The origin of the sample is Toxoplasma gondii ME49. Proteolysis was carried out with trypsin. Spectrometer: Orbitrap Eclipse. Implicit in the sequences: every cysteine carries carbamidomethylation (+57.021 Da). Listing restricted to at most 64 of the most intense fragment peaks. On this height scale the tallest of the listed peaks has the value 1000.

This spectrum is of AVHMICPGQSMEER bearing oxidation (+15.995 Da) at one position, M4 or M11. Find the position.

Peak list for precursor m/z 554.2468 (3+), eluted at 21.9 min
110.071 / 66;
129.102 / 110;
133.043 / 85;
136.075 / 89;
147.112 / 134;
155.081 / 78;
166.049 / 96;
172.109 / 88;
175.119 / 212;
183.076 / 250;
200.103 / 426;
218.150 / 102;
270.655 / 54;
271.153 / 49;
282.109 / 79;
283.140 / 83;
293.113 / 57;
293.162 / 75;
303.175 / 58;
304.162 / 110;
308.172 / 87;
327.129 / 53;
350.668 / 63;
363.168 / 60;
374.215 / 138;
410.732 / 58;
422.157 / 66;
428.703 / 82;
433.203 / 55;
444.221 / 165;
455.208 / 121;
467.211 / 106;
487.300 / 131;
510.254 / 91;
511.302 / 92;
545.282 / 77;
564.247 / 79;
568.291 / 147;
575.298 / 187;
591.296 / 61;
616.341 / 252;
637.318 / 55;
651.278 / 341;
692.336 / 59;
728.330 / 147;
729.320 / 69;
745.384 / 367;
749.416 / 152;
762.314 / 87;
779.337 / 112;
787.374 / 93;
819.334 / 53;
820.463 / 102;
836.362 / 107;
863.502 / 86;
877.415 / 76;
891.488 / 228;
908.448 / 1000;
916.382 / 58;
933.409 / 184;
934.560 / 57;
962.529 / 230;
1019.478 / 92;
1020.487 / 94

It is on M4, making the peptide AVHM(ox)ICPGQSMEER. Judged by b5 at 568.291, y5 at 651.278 and y8 at 933.409, the fit is to M4 and not to M11.

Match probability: 0.99
Assignments:
Imm-H: 110.071
Imm-C(cam): 133.043
y1: 175.119
int(PGQ): 283.140
y2: 304.162
b3: 308.172
y3: 433.203
b4: 455.208
y8++: 467.211
y4: 564.247
b5: 568.291
y5: 651.278
b6: 728.330
y6-NH3: 762.314
y6: 779.337
y7-NH3: 819.334
y7: 836.362
y8-NH3: 916.382
y8: 933.409